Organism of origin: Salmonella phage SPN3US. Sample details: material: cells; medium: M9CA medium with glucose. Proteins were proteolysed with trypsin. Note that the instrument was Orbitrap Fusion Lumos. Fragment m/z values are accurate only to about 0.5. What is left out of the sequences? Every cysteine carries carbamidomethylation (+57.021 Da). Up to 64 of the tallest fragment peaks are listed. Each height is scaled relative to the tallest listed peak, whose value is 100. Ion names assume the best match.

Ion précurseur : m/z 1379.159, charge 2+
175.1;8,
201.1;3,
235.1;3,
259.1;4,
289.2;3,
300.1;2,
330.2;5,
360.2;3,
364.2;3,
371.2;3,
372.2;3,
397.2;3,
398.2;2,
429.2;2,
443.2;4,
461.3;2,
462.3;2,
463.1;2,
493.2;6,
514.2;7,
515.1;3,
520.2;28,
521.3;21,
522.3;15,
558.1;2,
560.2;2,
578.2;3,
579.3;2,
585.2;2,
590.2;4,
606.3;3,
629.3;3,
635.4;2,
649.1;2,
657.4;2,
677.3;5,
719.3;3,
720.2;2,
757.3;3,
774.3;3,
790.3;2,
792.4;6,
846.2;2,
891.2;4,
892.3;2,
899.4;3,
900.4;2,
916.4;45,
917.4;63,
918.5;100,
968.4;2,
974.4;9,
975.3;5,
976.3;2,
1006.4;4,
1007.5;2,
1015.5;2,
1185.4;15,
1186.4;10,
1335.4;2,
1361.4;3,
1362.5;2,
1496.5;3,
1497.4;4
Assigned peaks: [(289.2, "y3 +AAK"), (360.2, "y4 +A"), (461.3, "y5 +T"), (590.2, "y6 +E"), (719.3, "y7 +E"), (790.3, "y8 +A"), (974.4, "y10 +PS"), (1185.4, "y12 +PN"), (235.1, "b2 +YA"), (364.2, "b3 +E"), (493.2, "b4 +E"), (606.3, "b5 +L"), (677.3, "b6 +A"), (792.4, "b7 +D"), (1006.4, "b9 +VD"), (201.1, "y2-NH3"), (443.2, "y5-H2O"), (774.3, "b7-H2O"), (578.2, "a5"), (975.3, "y10 13C"), (1007.5, "b9 13C"), (1186.4, "y12 13C")]
Possible sequences:
* YAEELADVDLAAPVDPNPSAEETAAAK [fairly confident, 90%]
Modified residues: none | Monoisotopic mass: 2756.3028 Da | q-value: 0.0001 | Measured neutral mass: 2756.303 Da